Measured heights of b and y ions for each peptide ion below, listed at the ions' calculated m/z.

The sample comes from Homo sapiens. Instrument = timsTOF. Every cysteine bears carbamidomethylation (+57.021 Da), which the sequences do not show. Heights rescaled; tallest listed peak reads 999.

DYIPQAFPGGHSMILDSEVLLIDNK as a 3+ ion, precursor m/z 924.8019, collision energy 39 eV
279.098	566	b2+
376.183	196	y3+
392.182	824	b3+
489.234	783	b4+
489.267	834	y4+
602.351	536	y5+
688.330	566	b6+
715.435	608	y6+
795.426	896	y14++
835.398	453	b7+
892.467	422	y16++
932.451	947	b8+
943.546	494	y8+
969.504	834	y18++
1043.038	536	y19++
1142.570	639	b21++
1191.112	999	y22++
1258.689	474	y11+

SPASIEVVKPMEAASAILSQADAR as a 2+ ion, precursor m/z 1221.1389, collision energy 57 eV
585.288	744	b6+
647.311	999	y6+
684.356	924	b7+
783.425	797	b8+
911.520	468	b9+
1031.548	903	y10+
1102.585	553	y11+
1530.758	563	y15+

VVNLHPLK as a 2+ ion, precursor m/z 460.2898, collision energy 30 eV
313.187	700	b3+
357.250	521	y3+
494.309	999	y4+
563.330	546	b5+
607.393	478	y5+
660.383	521	b6+
721.436	879	y6+
820.504	743	y7+

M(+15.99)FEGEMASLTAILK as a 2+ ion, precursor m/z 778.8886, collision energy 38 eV
260.197	621	y2+
424.154	892	b3+
545.366	699	y5+
745.482	194	y7+
816.519	543	y8+
947.559	97	y9+
1133.623	999	y11+
1262.666	524	y12+

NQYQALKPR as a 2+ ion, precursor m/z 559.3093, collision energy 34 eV
272.172	906	y2+
400.267	639	y3+
406.172	999	b3+
513.351	937	y4+
584.388	731	y5+
605.268	711	b5+
712.446	474	y6+
875.510	773	y7+